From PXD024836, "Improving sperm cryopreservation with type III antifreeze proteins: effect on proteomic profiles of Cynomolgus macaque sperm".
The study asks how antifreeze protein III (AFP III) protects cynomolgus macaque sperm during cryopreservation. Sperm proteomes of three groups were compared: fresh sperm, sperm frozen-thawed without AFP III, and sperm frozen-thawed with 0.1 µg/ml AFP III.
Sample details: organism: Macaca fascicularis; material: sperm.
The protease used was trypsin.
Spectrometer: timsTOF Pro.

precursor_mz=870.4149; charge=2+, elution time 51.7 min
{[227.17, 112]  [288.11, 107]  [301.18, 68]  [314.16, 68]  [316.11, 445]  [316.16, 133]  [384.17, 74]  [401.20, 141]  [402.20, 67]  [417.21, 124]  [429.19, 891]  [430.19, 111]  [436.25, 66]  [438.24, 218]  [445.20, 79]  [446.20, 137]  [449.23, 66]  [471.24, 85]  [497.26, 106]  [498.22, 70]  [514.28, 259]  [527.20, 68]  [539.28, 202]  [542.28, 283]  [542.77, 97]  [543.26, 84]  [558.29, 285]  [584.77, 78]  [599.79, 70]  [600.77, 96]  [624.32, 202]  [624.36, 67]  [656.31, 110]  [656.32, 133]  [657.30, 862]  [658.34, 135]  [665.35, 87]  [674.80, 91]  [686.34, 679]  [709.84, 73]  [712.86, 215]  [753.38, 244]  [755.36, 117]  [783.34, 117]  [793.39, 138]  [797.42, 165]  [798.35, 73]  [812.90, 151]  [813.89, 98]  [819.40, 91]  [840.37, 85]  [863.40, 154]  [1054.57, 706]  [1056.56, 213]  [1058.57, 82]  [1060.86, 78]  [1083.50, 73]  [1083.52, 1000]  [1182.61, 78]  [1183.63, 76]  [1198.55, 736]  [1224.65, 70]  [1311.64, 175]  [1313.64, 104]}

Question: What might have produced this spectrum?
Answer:
1) N(+0.98)AELIDPSFQWHGPK, 0.99

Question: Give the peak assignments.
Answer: 227.17 -> internal LI; 288.11 -> a3; 301.18 -> y3; 316.11 -> b3; 429.19 -> b4; 438.24 -> y4; 514.28 -> a5; 542.28 -> b5; 624.32 -> y5; 656.32 -> y11²⁺; 657.30 -> b6; 712.86 -> y12²⁺; 783.34 -> internal PSFQWH; 812.90 -> y14²⁺; 1083.52 -> y9; 1198.55 -> y10; 1311.64 -> y11

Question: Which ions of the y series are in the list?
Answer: y3, y4, y5, y9, y10, y11, y12 and y14.

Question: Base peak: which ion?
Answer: The peak at m/z 1083.52 is the ion y9, which here means the last 9 residues (PSFQWHGPK), charge 1+.

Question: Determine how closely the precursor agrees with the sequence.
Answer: -9.3 ppm, based on a calculated m/z of 870.4230.

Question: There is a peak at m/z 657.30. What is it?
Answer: m/z 657.30 = b6; the first 6 residues (NAELID), charge 1+.